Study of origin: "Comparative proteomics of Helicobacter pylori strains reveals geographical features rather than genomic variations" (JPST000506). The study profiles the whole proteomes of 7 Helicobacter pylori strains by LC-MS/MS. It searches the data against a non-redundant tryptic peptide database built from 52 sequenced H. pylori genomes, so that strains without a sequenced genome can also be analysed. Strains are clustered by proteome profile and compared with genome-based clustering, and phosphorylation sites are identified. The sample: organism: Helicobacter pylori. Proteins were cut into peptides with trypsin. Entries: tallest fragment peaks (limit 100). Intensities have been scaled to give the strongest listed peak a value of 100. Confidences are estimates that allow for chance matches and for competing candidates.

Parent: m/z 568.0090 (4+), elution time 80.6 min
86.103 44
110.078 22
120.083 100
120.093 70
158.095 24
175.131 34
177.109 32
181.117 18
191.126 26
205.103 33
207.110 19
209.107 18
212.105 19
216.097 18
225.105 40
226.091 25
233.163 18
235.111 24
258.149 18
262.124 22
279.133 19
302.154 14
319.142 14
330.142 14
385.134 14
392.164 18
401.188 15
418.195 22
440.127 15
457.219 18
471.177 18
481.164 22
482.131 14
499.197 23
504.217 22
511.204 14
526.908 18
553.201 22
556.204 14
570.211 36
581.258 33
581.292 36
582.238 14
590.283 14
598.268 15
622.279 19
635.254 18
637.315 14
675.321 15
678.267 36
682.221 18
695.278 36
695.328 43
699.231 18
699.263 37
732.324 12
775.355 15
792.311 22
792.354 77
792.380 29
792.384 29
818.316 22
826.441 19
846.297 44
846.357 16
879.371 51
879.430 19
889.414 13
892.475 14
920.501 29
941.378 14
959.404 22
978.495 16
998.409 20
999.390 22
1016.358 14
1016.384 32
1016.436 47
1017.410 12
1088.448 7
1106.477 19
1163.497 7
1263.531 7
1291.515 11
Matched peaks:
y3 +NER: 418.195
y4 +Y: 581.258
y5 +N: 695.328
y6 +P: 792.354
y7 +S: 879.371
y8 +V: 978.495
y10 +GA: 1106.477
b5: 570.211
b6 +E: 699.263
b7 +F: 846.297
b8 +L: 959.404
b9 +G: 1016.436
b10 +F: 1163.497
b10^2+: 582.238
b12 +GA: 1291.515
y1-NH3: 158.095
y3-NH3: 401.188
y5-NH3: 678.267
y6-NH3: 775.355
b4-H2O: 481.164
b4-NH3: 482.131
b5-NH3: 553.201
b6-NH3: 682.221
b8-H2O: 941.378
b9-H2O: 998.409
b9-NH3: 999.390
a7: 818.316
imm F: 120.083
Top hit: NC[+57.0215]SHAEFLGFGAVSPNYNER (confidence 0.99)
Mods: carbamidomethylation on C2
Mass error: +2.2 ppm
Share of listed intensity explained: 41%
Bonds covered: 12 of 19
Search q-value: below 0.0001
Protein match: NADH-quinone oxidoreductase subunit I (nuoI, O25858)
Species: Helicobacter pylori
Observed mass: 2268.007 Da